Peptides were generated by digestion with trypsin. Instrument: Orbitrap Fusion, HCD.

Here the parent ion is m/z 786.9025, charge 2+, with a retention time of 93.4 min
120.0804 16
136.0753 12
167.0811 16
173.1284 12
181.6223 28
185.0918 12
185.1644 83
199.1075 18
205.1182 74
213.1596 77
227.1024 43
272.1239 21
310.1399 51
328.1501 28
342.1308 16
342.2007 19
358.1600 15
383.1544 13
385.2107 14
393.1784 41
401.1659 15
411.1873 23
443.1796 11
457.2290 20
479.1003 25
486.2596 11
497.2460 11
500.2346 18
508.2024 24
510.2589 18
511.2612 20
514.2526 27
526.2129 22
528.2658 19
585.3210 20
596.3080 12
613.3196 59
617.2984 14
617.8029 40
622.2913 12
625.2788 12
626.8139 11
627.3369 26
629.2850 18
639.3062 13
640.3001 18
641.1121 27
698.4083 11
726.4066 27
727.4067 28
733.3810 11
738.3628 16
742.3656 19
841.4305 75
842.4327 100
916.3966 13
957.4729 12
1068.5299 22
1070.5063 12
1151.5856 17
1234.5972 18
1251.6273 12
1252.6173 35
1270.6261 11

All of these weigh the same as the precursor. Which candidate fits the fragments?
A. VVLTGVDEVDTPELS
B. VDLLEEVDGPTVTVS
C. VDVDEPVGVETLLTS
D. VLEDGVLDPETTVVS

D.

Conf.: very strong, 99%
Fragment matches:
205.1182 → y2
213.1596 → b2
342.2007 → b3
457.2290 → b4
514.2526 → b5
613.3196 → b6
726.4066 → b7
841.4305 → b8
185.1644 → a2
486.2596 → a5
585.3210 → a6
698.4083 → a7
272.1239 → int. DGV
310.1399 → int. PET-H2O
328.1501 → int. PET
342.1308 → int. DPE
358.1600 → int. LED
385.2107 → int. DGVL
401.1659 → int. EDGV
443.1796 → int. DPET
528.2658 → int. PETTV
627.3369 → int. PETTVV